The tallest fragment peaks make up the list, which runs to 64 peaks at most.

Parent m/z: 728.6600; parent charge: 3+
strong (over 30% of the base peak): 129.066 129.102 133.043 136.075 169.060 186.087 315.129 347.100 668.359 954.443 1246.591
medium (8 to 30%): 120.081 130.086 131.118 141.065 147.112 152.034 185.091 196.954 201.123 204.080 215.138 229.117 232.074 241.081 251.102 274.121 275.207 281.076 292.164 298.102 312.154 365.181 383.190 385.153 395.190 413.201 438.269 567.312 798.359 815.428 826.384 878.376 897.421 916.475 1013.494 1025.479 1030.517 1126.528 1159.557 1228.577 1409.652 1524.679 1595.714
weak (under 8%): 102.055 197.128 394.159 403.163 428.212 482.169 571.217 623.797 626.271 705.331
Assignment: GQELC(+57.02)ADYSENTFTEYKK as its M+1 isotope (prob. 90%)
Modifications: carbamidomethylation on C5; Molecular formula: C94H139N23O35S; Matched intensity: 70%; Bonds covered: 16 of 17; Order taken from the database: G1-Q2
Explained peaks:
- immonium E, 102.055
- immonium F, 120.081
- y1-18, 129.102
- y1-17, 130.086
- immonium C(cam), 133.043
- immonium Y, 136.075
- y1, 147.112
- b2-17, 169.060
- b2, 186.087
- internal C(+57.02)A-28, 204.080
- internal C(+57.02)A, 232.074
- internal YS, 251.102
- internal LC(+57.02), 274.121
- y2, 275.207
- internal YK, 292.164
- b3-17, 298.102
- b3, 315.129
- internal C(+57.02)AD, 347.100
- internal ELC(+57.02)-18, 385.153
- internal TEY, 394.159
- internal ELC(+57.02), 403.163
- b4, 428.212
- y3, 438.269
- y4, 567.312
- b5-17, 571.217
- y10^2, 623.797
- y5, 668.359
- y11^2, 705.331
- y13^2, 798.359
- y6, 815.428
- y14^2, 878.376
- y7, 916.475
- y8-17, 1013.494
- y8, 1030.517
- y9, 1159.557
- y10-18, 1228.577
- y10, 1246.591
- y11, 1409.652
- y12, 1524.679
- y13, 1595.714

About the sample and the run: The biological material was derived from Homo sapiens. Sample details: strain: HEK293; material: cells; extract: total proteome; method: SILAC labelling; fraction: 12. Protein digestion was performed with trypsin. Precursors were fragmented using HCD.